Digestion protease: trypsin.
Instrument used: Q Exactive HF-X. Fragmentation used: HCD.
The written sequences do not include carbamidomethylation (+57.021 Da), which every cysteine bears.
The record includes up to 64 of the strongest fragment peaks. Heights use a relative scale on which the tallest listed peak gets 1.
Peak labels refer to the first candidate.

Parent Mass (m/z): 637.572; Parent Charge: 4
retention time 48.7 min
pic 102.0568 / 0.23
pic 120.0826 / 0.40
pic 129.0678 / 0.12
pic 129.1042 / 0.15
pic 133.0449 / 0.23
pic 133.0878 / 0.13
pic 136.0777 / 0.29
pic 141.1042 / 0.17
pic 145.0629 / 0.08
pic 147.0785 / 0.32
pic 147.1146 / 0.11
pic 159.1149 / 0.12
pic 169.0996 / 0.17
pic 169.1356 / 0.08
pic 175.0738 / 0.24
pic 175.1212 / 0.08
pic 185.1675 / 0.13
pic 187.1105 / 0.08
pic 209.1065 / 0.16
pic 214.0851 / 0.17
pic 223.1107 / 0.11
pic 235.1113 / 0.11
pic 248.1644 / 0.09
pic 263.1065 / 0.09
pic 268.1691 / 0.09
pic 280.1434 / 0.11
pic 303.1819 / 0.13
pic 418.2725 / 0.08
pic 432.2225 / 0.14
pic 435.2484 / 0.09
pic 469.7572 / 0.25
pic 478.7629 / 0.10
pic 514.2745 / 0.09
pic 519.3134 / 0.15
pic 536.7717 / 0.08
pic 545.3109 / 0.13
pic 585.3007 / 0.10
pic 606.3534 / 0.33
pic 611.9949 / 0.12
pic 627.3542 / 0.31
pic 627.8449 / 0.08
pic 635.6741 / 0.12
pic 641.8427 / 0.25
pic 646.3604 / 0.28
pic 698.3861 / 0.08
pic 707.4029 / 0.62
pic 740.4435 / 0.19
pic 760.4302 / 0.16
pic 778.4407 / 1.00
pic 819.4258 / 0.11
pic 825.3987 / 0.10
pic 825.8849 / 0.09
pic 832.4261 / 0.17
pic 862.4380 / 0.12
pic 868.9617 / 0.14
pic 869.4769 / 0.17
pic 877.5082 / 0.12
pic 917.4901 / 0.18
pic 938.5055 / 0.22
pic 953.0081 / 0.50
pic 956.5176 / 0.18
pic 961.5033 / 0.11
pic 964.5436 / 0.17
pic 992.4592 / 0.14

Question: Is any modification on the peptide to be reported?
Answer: Yes (deamidation on N7).

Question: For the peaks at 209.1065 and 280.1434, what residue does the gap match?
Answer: gap=71.0369; residue=alanine (A); residue mass=71.0371

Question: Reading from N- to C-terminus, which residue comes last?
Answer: Arginine [R].

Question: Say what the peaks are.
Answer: 175.1212 y1; 303.1819 y2; 432.2225 y3; 545.3109 y4; 646.3604 y5; 832.4261 y7; 992.4592 y8; 209.1065 b2; 280.1434 b3; 536.7717 b10++; 585.3007 b11++; 641.8427 b12++; 698.3861 b13++; 102.0568 immonium E; 120.0826 immonium F; 133.0449 immonium C(cam)

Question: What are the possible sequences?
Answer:
1) AHAIFKN(deam)GMTPIICCGETLEQR [fairly confident, 90%]

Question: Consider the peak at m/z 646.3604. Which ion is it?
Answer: That's y5 at m/z 646.3604, in other words the last 5 residues (TLEQR), charge 1+.

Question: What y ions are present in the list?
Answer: y1, y2, y3, y4, y5, y7 and y8.

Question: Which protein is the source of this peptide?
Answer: Triosephosphate isomerase (tpiA, A0A2R7ZY68, Carnobacterium divergens), residues 113 to 134 (other genes whose proteins hold it: 1).

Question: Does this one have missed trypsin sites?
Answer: 1 missed: after K6.